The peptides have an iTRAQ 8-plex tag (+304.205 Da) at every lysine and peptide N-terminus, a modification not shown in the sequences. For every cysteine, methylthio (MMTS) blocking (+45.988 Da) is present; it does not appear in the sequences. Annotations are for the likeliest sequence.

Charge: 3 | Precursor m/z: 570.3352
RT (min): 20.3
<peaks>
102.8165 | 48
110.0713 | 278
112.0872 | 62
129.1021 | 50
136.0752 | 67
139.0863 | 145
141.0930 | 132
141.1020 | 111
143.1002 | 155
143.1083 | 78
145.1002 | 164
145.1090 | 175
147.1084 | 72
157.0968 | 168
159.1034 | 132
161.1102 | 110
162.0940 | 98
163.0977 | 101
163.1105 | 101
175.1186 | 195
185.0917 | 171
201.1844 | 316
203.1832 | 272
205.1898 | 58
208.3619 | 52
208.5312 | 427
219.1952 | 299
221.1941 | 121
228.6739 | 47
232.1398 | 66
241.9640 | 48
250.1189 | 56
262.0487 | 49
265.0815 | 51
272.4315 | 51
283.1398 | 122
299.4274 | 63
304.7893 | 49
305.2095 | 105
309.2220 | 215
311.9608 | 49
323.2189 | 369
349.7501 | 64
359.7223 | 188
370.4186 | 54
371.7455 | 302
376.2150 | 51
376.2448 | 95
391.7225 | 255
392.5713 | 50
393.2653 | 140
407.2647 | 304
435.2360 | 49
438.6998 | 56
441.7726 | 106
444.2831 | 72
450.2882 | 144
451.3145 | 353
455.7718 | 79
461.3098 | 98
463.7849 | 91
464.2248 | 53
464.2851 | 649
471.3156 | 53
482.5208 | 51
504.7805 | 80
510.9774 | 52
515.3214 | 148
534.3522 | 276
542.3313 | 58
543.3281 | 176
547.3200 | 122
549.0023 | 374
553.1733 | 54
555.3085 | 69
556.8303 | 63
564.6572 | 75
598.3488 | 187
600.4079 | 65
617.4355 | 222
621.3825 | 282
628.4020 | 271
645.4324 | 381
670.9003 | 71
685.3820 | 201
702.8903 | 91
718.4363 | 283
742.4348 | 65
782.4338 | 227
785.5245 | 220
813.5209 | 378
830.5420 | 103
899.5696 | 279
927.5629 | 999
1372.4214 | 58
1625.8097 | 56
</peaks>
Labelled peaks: [(451.3145, "y1 +K"), (598.3488, "y2 +M[Oxidation]"), (685.3820, "y3 +S"), (782.4338, "y4 +P"), (391.7225, "y4 2+"), (461.3098, "b1 +R"), (645.4324, "b3 +AI"), (323.2189, "b3 2+"), (371.7455, "b4 2+ +P"), (813.5209, "b5 +A"), (407.2647, "b5 2+"), (927.5629, "b6 +N"), (464.2851, "b6 2+"), (534.3522, "y2-CH4SO"), (621.3825, "y3-CH4SO"), (718.4363, "y4-CH4SO"), (359.7223, "y4-CH4SO 2+"), (515.3214, "b2-NH3"), (628.4020, "b3-NH3"), (455.7718, "b6-NH3 2+"), (547.3200, "b8-H2O 2+"), (617.4355, "a3"), (785.5245, "a5"), (899.5696, "a6"), (549.0023, "precursor-CH4SO 3+"), (564.6572, "precursor-NH3 3+"), (283.1398, "internal-PAN"), (112.0872, "Imm-R-NH3"), (305.2095, "intact tag")]
Top hit: RAIPANPSM[Oxidation]K
Probability correct: 0.99
PTMs: oxidation on M9 | Intensity explained: 53% | Cleavages seen: 8 of 9 | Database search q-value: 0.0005 | Order not shown by the fragments: A2-I3

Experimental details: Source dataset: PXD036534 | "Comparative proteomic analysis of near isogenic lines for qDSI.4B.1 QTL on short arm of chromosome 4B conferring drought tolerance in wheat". Taxonomy: Triticum aestivum. Protein cleavage by trypsin. For these measurements the instrument was Q Exactive HF.